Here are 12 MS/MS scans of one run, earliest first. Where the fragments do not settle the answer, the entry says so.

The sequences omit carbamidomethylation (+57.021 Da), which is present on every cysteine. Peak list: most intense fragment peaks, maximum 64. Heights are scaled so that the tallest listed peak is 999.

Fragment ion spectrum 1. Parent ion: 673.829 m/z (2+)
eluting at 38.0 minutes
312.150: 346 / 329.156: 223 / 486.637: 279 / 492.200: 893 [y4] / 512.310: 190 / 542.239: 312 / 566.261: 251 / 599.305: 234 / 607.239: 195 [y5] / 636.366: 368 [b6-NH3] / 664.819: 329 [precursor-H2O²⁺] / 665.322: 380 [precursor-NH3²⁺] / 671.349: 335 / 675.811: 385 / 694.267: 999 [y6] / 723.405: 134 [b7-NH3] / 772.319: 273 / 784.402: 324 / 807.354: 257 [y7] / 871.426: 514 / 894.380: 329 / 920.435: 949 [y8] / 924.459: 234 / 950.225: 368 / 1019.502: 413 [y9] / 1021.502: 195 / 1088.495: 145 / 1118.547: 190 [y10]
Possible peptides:
- NNVVLISDDSDR | confident
Bonds covered: 7 of 11 | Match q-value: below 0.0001 | Order not fixed by the main ion series: D9-R12

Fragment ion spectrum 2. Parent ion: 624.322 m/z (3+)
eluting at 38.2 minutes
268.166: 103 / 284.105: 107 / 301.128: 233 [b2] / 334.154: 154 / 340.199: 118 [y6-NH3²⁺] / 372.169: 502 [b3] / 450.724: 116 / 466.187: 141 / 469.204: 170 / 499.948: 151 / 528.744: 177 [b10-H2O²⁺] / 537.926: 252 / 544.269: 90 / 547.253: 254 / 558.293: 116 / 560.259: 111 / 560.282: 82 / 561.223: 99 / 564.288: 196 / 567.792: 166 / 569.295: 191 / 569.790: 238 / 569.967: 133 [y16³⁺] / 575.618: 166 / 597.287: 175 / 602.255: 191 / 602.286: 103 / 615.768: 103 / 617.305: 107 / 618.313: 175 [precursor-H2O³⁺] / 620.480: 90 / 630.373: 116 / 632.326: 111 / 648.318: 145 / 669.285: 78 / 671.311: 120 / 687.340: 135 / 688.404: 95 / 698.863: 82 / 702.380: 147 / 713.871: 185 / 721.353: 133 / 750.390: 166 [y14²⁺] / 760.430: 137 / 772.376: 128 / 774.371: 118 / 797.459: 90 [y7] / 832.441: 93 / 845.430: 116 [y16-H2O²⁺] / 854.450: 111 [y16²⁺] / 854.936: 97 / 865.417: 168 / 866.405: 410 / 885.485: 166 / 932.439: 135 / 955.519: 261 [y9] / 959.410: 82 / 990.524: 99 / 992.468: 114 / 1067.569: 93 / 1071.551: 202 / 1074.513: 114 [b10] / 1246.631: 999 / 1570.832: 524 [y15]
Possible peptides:
- YHAPGKFDASTGEIHLK | probable
Bonds covered: 5 of 16 | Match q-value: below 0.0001 | Source protein: 1-deoxy-D-xylulose-5-phosphate synthase (dxs, A0A1M5GGZ7) | Protein positions: 262-278 | Order not fixed by the main ion series: P4-D8, A9-S10, T11-K17

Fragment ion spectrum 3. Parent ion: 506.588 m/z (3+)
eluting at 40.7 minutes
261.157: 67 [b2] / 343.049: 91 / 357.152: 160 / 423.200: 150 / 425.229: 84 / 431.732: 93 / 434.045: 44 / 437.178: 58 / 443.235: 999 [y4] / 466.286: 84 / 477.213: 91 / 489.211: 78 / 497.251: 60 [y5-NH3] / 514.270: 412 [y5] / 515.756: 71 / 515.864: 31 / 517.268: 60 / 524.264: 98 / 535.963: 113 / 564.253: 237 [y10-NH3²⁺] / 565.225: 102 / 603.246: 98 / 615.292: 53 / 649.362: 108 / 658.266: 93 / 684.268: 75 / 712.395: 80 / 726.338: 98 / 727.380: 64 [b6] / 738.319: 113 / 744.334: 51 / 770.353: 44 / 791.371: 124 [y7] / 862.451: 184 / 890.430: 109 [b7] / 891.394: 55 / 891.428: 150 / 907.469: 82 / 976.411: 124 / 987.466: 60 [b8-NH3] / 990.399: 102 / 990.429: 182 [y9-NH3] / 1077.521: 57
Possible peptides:
- LFIHTDYNAPNGR | probable
Bonds covered: 5 of 12 | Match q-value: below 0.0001 | Source protein: prolyl oligopeptidase (SAMN05444388_101632, A0A1M5GZK3) | Protein positions: 302-314 | Order not fixed by the main ion series: L1-F2, I3-D6, P10-R13

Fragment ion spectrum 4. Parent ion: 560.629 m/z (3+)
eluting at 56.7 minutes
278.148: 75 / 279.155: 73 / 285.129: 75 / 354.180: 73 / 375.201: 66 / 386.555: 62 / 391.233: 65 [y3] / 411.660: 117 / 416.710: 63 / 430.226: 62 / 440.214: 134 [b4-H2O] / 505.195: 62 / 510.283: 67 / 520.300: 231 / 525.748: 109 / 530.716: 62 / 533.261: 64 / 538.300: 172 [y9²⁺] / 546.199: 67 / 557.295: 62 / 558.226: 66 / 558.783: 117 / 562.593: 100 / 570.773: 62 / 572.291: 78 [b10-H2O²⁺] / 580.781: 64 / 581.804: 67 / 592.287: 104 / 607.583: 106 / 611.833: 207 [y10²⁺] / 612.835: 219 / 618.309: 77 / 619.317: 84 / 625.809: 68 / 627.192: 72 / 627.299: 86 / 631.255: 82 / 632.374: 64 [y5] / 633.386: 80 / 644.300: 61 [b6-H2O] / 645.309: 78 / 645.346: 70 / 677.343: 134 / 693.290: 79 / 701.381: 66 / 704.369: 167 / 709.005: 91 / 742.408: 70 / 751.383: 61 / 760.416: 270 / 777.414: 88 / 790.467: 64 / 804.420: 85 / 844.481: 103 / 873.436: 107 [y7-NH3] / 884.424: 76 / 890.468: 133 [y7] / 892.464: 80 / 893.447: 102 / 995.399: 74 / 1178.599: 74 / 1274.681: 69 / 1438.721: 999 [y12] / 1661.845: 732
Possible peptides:
- QISEFGKEEIQIMK | probable
Bonds covered: 6 of 13 | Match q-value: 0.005 | Source protein: Glycosyltransferase involved in cell wall bisynthesis (SAMN05444388_101908, A0A1M5HLC5) | Protein positions: 356-369 | Order not fixed by the main ion series: Q1-I2, S3-E4, G6-K7, I10-Q11, I12-K14

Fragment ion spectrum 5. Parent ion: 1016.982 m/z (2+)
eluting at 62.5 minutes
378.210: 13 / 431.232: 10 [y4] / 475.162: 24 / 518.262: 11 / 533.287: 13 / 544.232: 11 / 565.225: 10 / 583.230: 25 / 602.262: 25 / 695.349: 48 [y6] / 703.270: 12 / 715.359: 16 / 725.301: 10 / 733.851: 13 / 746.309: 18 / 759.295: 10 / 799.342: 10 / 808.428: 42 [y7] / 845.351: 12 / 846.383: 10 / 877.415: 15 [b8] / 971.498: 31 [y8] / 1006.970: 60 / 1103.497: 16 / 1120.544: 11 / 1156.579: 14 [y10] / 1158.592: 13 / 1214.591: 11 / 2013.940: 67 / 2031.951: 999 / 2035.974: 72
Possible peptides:
- IGSNNDIYNAYLYTNAAR | probable
Bonds covered: 5 of 17 | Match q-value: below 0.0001 | Order not fixed by the main ion series: I1-Y8, N9-A10, Y13-T14, N15-R18

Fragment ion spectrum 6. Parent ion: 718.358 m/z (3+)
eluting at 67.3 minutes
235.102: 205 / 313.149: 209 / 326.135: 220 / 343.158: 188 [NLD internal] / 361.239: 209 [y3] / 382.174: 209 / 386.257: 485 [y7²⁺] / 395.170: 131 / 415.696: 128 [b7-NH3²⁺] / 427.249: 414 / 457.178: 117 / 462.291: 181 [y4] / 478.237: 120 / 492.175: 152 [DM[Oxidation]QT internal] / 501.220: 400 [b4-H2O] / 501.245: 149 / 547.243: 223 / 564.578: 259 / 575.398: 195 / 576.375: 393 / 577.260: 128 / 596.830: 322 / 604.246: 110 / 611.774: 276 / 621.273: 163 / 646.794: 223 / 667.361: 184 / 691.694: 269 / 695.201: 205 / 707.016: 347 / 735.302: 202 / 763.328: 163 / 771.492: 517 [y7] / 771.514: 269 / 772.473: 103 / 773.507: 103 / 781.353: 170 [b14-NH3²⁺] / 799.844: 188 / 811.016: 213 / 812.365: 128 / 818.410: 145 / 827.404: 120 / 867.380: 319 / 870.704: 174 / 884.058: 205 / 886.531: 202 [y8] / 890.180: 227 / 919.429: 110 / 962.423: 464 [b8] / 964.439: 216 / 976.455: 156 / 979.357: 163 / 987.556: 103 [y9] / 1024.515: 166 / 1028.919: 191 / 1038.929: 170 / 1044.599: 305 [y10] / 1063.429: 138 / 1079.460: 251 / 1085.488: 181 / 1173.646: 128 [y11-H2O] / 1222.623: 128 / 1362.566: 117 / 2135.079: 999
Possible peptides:
- KDM[Oxidation]QTNLDFGTDPVITTLK | probable
Bonds covered: 7 of 18 | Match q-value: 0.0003 | Source protein: TonB-dependent receptor (SAMN05444388_10613, A0A1M5PR17) | Protein positions: 513-531 | Order not fixed by the main ion series: K1-D8, P13-I15, T17-K19

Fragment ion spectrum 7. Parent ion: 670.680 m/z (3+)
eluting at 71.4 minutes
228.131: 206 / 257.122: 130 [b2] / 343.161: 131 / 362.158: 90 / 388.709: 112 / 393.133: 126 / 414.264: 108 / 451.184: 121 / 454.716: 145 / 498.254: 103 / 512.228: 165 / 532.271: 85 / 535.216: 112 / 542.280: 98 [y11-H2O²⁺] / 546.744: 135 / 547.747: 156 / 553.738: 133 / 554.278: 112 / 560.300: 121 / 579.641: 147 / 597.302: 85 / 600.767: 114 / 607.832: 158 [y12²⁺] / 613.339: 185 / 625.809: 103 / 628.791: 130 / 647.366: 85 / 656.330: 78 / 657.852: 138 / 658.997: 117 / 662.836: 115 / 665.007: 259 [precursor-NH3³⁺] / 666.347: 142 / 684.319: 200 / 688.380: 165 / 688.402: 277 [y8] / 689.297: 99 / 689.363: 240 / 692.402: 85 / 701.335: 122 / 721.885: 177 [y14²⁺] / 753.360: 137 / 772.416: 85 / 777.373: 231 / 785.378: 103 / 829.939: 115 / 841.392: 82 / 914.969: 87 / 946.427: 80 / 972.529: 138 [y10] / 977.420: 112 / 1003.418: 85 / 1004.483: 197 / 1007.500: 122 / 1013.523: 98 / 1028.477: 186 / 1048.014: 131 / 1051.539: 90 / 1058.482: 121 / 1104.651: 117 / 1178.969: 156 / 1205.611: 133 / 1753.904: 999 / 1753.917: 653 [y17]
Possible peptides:
- QQPDVEVIEHFGGGSGLLK | probable
Bonds covered: 5 of 18 | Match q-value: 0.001 | Order not fixed by the main ion series: P3-V5, E6-V7, I8-E9, H10-F11, G12-K19

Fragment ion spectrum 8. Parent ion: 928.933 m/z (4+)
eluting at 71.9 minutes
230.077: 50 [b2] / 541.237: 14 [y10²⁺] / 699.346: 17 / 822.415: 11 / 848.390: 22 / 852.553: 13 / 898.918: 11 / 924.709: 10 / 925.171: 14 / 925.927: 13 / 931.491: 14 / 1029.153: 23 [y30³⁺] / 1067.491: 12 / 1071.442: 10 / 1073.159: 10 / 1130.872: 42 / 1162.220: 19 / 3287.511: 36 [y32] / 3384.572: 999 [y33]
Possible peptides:
- DNVPAMSGGVVTDAKDTFDQMGKPAVSMQMNSQGAK | possible

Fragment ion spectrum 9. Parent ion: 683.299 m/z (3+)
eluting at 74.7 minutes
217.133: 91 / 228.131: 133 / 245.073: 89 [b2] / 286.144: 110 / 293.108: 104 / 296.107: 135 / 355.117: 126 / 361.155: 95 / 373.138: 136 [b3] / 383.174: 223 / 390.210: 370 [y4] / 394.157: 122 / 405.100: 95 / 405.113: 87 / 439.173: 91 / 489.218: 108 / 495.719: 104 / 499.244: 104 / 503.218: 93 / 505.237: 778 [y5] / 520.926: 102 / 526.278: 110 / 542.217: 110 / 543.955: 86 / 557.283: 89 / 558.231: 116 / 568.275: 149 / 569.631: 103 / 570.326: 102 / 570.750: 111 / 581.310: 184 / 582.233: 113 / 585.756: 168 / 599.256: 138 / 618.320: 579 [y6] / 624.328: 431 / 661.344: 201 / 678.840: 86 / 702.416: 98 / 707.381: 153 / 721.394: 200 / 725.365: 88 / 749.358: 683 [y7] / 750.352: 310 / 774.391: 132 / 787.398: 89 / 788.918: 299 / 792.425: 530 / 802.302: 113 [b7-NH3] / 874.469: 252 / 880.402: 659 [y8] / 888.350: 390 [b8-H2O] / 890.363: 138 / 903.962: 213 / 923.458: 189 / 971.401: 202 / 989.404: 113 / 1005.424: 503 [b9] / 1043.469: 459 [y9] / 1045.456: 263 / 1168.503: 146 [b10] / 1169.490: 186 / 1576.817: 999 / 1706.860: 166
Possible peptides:
- EDQQGFNSVYMMLDSGAR | probable
Bonds covered: 8 of 17 | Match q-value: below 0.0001 | Source protein: DNA-directed RNA polymerase subunit beta' (rpoC, A5FIJ4) | Protein positions: 723-740 | Order not fixed by the main ion series: E1-D2, Q4-V9, S15-R18

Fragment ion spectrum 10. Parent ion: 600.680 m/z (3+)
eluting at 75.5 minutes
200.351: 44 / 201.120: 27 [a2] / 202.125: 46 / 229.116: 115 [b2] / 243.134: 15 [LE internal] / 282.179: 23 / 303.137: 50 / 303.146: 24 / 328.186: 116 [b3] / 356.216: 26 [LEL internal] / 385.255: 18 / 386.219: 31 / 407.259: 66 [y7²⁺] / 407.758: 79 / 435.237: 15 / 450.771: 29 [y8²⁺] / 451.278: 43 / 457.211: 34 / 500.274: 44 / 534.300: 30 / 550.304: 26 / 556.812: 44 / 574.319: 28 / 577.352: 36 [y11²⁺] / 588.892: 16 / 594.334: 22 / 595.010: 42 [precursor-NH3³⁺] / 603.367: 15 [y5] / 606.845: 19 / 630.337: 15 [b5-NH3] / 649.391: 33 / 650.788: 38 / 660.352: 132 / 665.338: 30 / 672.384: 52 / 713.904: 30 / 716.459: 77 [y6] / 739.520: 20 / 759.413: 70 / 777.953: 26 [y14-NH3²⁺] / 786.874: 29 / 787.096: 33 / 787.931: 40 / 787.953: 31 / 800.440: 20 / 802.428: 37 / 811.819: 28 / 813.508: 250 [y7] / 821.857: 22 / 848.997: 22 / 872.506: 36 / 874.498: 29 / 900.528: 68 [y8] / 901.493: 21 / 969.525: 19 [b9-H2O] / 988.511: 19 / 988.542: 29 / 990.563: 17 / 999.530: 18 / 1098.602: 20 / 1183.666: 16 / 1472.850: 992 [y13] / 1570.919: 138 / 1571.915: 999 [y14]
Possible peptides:
- DLVYRPGVSPLELITK | probable
Bonds covered: 7 of 15 | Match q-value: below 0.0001 | Source protein: Phytoene dehydrogenase (BKM63_01665, A0A1J7BZ91) | Protein positions: 139-154 | Order not fixed by the main ion series: D1-L2, Y4-R5, P6-V8, E12-K16

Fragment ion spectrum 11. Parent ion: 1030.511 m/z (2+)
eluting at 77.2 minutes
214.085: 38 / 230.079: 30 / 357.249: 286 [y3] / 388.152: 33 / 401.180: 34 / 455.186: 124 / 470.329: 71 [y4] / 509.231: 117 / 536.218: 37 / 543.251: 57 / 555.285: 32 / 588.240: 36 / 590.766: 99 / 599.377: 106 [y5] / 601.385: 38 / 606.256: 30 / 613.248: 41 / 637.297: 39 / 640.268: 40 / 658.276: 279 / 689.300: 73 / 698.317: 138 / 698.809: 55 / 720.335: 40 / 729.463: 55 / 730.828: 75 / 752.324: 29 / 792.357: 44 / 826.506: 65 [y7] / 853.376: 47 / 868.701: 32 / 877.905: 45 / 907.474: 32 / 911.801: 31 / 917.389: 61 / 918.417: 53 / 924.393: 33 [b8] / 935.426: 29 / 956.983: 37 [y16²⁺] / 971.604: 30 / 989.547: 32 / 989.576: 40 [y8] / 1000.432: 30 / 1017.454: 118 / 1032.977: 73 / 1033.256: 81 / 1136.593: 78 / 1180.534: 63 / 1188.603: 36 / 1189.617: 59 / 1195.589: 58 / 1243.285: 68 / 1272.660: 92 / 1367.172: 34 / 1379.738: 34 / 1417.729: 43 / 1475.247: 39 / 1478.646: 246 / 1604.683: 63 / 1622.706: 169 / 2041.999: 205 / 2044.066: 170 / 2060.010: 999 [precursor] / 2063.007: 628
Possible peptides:
- FGNDFTQNFYQVEIPLK | probable
Bonds covered: 7 of 16 | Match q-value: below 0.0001 | Order not fixed by the main ion series: G2-N8, Q11-V12, P15-K17

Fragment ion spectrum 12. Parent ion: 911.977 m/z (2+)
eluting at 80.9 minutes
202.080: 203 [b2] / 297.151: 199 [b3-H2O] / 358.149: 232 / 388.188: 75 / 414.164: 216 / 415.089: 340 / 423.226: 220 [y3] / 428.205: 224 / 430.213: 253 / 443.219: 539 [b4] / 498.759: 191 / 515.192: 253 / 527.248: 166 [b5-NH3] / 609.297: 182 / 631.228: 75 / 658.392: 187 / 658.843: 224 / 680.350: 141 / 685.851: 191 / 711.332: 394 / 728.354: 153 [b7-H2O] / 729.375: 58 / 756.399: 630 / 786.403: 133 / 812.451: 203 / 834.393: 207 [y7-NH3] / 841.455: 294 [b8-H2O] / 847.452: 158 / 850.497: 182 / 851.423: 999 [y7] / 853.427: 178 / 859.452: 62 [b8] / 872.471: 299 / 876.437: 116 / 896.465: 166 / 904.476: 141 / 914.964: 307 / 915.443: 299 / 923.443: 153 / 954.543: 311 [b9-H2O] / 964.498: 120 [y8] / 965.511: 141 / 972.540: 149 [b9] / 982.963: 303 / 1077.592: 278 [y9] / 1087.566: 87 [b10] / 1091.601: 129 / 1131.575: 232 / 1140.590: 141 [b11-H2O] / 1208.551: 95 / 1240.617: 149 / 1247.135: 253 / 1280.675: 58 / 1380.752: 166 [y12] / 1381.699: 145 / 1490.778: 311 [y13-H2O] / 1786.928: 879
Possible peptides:
- NSLQTTTLLDAIEEFK | probable
Bonds covered: 7 of 15 | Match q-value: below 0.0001 | Order not fixed by the main ion series: N1-S2, L3-Q4, A11-E13, E14-K16

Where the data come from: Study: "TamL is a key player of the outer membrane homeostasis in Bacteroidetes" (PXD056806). The sample was obtained from Flavobacterium johnsoniae. Sample details: medium: CYE medium. Proteins were digested with trypsin. Acquisition was done on timsTOF Pro.